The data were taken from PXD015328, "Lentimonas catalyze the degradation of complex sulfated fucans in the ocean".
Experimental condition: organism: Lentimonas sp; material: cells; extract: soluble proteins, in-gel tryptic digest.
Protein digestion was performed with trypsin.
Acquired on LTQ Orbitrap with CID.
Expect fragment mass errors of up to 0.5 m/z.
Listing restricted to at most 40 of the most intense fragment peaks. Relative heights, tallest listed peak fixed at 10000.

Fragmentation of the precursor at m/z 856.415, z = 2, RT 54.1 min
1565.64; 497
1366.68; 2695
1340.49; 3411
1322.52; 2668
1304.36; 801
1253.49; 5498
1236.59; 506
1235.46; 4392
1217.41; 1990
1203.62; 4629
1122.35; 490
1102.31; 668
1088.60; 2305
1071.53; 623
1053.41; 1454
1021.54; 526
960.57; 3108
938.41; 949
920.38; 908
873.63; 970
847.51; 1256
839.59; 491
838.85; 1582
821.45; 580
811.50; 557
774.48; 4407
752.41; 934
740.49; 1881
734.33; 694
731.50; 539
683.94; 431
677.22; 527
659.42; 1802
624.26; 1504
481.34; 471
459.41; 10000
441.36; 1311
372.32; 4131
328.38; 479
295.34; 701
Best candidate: MTLYDQSVDSISPQK [high, 99%]
Explained intensity: 83%
Bonds covered: 11 of 14
Measured neutral mass: 1710.815 Da
Matched peaks:
328.38  b3-H2O
372.32  y3
441.36  y4-H2O
459.41  y4
624.26  b5
659.42  y6
683.94  y12²⁺
731.50  y13-H2O²⁺
734.33  b6-H2O
740.49  y13²⁺
752.41  b6
774.48  y7
811.50  a7
821.45  b7-H2O
839.59  b7
847.51  precursor-H2O²⁺
873.63  y8
920.38  b8-H2O
938.41  b8
960.57  y9
1053.41  b9
1071.53  y10-NH3
1088.60  y10
1203.62  y11
1253.49  b11
1322.52  b12-H2O
1340.49  b12
1366.68  y12
1565.64  b14